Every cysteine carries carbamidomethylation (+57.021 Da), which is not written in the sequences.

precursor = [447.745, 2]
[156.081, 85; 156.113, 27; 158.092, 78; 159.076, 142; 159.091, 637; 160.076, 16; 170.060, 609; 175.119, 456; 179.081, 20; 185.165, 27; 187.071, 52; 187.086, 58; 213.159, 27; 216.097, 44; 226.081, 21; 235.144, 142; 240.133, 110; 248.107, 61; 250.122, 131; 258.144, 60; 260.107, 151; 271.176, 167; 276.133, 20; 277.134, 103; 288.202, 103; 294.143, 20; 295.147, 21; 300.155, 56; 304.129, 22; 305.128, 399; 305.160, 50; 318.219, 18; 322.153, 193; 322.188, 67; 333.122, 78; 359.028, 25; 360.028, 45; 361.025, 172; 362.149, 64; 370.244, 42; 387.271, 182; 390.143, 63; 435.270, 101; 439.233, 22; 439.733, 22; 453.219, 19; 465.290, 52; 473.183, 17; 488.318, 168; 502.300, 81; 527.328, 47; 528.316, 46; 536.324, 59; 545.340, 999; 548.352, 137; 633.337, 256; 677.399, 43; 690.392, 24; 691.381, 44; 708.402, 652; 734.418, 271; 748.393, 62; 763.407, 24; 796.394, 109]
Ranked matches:
1. WYGTVLR: 99%
Theoretical neutral mass: 893.4759 Da
Cleavages seen: 6 of 6
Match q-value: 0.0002
From protein: Tyrosine porin OpdT (opdT, Q9I0X7)
Location: 142-148
Observed mass: 893.475 Da
Order taken from the database: none
Labelled peaks: y5 (545.340), y6 (708.402), imm. W (159.091), y1 (175.119), a2 (322.153), y3 (387.271), y4 (488.318), y2-NH3 (271.176), int. GTV-H2O (240.133), y2 (288.202), y1-NH3 (158.092), int. GTV (258.144), y5-H2O (527.328), y5-NH3 (528.316), y6-NH3 (691.381), y3-NH3 (370.244), int. VL (213.159), int. VL-CO (185.165), y6-H2O (690.392), parent-NH3²⁺+i (439.733), parent-NH3²⁺ (439.233)
Probably mixed in: SAGELIFR, 2+, precursor 446.75. Ions: b2 (159.076), b3 (216.097), y2 (322.188), y3 (435.270), y4 (548.352), y5 (677.399), y6 (734.418)

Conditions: The sample was prepared from Pseudomonas aeruginosa PAO1. Experimental condition: material: cells; medium: M9 minimal medium; time: 16 h (mid-log phase). The peptides result from digestion with trypsin. MS instrument: Q Exactive.